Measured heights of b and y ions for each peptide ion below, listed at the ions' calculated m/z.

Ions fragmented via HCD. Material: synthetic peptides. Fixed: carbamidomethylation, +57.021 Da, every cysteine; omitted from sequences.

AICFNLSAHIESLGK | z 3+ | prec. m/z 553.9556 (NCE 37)
147.113 52 y_1
159.113 11 y_3²⁺
185.128 60 b_2
204.134 100 y_2
317.218 30 y_3
345.159 22 b_3
392.222 21 y_7²⁺
404.250 38 y_4
471.256 31 y_9²⁺
527.798 22 y_10²⁺
533.293 62 y_5
584.820 17 y_11²⁺
646.377 56 y_6
658.354 10 y_12²⁺
738.369 35 y_13²⁺
783.436 64 y_7
854.473 36 y_8
941.505 89 y_9
1054.589 28 y_10
1168.632 36 y_11

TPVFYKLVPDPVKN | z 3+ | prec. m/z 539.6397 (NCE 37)
133.061 23 y_1
199.108 29 b_2
229.142 4 y_4²⁺
261.156 69 y_2
298.176 22 b_3
335.182 27 y_6²⁺
360.224 6 y_3
368.705 1 b_6²⁺
384.716 1 y_7²⁺
425.247 5 b_7²⁺
441.258 4 y_8²⁺
445.245 20 b_4
457.277 100 y_4
474.781 2 b_8²⁺
505.306 3 y_9²⁺
572.304 13 y_5
580.821 1 b_10²⁺
586.837 1 y_10²⁺
608.308 12 b_5
629.348 1 b_11²⁺
660.372 2 y_11²⁺
669.357 51 y_6
709.906 1 y_12²⁺
736.403 10 b_6
768.425 9 y_7
849.487 14 b_7
881.509 5 y_8
948.555 4 b_8
1009.604 3 y_9
1172.667 2 y_10

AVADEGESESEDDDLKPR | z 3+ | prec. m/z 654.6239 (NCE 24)
171.113 27 b_2
242.150 5 b_3
272.172 7 y_2
357.177 3 b_4
400.267 2 y_3
486.219 4 b_5
513.351 3 y_4
537.757 5 y_9²⁺
645.794 30 y_11²⁺
710.315 4 y_12²⁺
738.826 29 y_13²⁺
803.347 19 y_14²⁺
860.861 26 y_15²⁺
896.379 100 y_16²⁺
1074.506 2 y_9
1290.581 2 y_11